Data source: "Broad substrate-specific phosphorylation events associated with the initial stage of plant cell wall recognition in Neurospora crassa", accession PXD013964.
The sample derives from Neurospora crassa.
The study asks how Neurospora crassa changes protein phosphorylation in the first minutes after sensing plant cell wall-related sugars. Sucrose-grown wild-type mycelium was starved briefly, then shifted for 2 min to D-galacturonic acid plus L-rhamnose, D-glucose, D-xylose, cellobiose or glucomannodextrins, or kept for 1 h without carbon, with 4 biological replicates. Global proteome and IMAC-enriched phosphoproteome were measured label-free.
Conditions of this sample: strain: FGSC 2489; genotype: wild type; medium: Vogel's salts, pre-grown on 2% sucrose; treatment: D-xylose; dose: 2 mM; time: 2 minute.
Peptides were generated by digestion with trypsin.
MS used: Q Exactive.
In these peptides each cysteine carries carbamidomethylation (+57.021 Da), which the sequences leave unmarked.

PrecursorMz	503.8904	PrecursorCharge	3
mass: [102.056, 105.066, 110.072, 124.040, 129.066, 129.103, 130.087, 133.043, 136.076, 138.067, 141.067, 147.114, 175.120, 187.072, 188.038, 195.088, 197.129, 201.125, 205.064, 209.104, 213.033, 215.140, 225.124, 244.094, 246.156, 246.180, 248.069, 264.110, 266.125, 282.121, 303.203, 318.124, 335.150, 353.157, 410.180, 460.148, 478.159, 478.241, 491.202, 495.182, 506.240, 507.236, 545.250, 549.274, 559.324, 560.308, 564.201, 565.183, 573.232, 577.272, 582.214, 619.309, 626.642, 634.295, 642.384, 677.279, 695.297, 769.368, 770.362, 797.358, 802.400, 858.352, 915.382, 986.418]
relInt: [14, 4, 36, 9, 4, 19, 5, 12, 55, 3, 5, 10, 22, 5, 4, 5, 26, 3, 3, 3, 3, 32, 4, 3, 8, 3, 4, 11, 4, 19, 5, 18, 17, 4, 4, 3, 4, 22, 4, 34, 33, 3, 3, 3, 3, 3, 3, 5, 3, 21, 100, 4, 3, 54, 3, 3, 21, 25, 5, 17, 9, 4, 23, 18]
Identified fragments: {"175.120": "y1 +R", "335.150": "y2 +C", "495.182": "y3 +C", "582.214": "y4 +S", "695.297": "y5 +L", "858.352": "y6 +Y", "915.382": "y7 +G", "986.418": "y8 +A", "318.124": "y2-NH3", "478.159": "y3-NH3", "564.201": "y4-H2O", "565.183": "y4-NH3", "677.279": "y5-H2O", "225.124": "b2-H2O", "506.240": "b5-H2O", "577.272": "b6-H2O", "634.295": "b7-H2O", "797.358": "b8-H2O", "102.056": "a1", "215.140": "a2", "129.066": "internal AG", "195.088": "internal GH", "201.125": "internal LS", "209.104": "internal HA", "248.069": "internal SC", "264.110": "internal SGH-H2O", "266.125": "internal GHA", "282.121": "internal SGH", "353.157": "internal SGHA", "110.072": "imm(H)", "133.043": "imm(C(cam))", "136.076": "imm(Y)"}
Potential peptides:
#1 ELSGHAGYLSCCR: secure
Elemental formula: C61H96N20O21S2
Theoretical neutral mass: 1508.6500 Da
Mass error: -0.4 ppm
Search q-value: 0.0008
Protein's organism: Neurospora crassa
Measured neutral mass: 1508.649 Da
Order not fixed by the main ion series: E1-H5